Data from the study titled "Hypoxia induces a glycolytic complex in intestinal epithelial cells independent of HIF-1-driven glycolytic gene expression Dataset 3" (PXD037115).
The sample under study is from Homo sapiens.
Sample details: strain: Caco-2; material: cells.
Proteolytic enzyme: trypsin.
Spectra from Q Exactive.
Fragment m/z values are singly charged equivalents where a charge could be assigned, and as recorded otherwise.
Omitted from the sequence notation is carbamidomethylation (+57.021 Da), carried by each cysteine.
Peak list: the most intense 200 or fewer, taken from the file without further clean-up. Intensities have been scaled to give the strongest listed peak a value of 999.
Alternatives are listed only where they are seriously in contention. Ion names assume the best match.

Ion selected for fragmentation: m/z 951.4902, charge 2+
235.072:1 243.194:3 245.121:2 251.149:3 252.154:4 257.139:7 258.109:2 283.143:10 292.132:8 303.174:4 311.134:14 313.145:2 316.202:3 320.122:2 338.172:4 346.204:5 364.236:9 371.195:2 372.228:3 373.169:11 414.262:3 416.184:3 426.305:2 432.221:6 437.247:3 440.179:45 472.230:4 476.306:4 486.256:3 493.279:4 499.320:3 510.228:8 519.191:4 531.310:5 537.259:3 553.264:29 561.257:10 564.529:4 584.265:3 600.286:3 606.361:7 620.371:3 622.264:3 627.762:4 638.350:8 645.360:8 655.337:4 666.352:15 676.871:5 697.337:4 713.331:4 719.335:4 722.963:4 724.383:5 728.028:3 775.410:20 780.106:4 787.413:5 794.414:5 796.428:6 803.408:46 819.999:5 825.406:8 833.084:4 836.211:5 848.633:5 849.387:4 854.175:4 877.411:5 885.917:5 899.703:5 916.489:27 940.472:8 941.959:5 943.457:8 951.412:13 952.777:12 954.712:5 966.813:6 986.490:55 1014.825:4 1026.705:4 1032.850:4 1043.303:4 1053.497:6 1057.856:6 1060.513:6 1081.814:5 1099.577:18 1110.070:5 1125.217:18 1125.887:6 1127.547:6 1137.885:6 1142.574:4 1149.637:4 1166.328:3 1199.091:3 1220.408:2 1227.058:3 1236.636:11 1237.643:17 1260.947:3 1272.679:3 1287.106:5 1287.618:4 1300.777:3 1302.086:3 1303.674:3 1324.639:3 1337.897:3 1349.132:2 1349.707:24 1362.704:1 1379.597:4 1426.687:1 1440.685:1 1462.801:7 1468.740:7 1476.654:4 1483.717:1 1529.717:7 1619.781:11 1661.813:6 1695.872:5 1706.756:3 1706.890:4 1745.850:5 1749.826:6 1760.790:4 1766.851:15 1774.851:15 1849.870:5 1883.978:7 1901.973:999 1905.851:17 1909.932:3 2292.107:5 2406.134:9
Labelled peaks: 303.174 y2, 432.221 y3, 561.257 y4, 986.490 y8, 1099.577 y9, 1236.636 y10, 1349.707 y11, 1462.801 y12, 796.428 y13++, 311.134 b2, 440.179 b3, 553.264 b4, 666.352 b5, 803.408 b6, 916.489 b7, 787.413 y13-H2O++, 283.143 a2, 638.350 a5, 775.410 a6, 1901.973 parent, 364.236 int. ILH
Best match: FYEILHLPNLTEEQR (confidence 99%)
Theoretical neutral mass: 1900.9683 Da | Explained intensity: 70% | Backbone bonds with an ion: 9 of 14 | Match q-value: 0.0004 | Source protein: Immunoglobulin G-binding protein A (spa, P38507) | Residues: 282-296 | Precursor neutral mass: 1900.966 Da | Residues whose order the peaks leave open: F1-Y2, P8-T11, Q14-R15